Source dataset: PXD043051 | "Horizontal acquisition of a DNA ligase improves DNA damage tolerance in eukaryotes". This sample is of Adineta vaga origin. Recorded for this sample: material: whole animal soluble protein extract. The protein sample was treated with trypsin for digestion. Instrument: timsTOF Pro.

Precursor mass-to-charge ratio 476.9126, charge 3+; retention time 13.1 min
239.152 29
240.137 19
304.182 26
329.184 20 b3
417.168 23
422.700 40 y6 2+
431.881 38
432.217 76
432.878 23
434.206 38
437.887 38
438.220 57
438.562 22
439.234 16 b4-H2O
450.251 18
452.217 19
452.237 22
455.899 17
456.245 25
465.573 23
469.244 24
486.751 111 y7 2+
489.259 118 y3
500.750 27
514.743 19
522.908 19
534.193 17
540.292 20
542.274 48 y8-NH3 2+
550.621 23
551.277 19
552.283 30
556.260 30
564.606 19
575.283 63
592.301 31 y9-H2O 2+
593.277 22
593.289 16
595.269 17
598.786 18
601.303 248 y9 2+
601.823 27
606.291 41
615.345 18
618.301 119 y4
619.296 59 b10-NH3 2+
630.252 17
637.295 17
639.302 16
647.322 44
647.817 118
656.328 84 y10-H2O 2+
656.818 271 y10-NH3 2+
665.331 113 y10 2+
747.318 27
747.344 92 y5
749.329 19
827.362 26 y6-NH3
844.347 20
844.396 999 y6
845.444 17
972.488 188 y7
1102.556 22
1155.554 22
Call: VQTQKPEEWQR (very strong)
Molecular formula: C62H97N19O20 | Calculated mass: 1427.7157 Da | Intensity explained: 66% | Bonds covered: 8 of 10 | Neutral mass: 1427.716 Da | Residues the ladder does not order: W9-R11